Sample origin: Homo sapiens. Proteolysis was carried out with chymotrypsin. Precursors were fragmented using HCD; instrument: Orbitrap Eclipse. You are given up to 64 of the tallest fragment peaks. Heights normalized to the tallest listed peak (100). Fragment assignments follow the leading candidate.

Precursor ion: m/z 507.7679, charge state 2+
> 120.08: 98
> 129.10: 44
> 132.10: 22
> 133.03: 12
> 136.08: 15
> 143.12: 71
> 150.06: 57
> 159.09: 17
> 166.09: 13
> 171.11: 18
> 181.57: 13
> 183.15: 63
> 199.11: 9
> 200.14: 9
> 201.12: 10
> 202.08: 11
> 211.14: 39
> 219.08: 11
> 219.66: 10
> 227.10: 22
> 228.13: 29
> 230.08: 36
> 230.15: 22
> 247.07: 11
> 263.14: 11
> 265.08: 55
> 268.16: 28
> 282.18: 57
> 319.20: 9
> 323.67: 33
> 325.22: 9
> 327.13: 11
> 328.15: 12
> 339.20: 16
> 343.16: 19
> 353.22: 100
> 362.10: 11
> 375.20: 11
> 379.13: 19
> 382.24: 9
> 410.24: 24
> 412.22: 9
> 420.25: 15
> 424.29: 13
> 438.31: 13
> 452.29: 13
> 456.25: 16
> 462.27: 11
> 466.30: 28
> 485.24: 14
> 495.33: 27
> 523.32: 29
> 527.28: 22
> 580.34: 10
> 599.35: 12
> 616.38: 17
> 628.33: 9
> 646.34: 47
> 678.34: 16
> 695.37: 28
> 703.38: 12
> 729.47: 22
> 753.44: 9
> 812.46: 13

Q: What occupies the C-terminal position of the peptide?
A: M, methionine.

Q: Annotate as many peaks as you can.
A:
ion	m/z
y1	150.06
y2	265.08
y3	379.13
b2	171.11
b3	268.16
b5	452.29
b6	523.32
y2-H2O	247.07
y3-NH3	362.10
a2	143.12
a5	424.29
a6	495.33
int PIA	282.18
int IND	343.16
int PIAA	353.22
int PIAAI	466.30
int PIAAIN	580.34

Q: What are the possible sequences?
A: {"GLPIAAINDM": "confident"}

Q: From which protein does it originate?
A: Mitochondrial pyruvate carrier 1 (MPC1, Q9Y5U8), residues 35 to 44.

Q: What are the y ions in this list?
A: y1, y2 and y3.

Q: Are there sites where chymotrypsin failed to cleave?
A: No site was missed.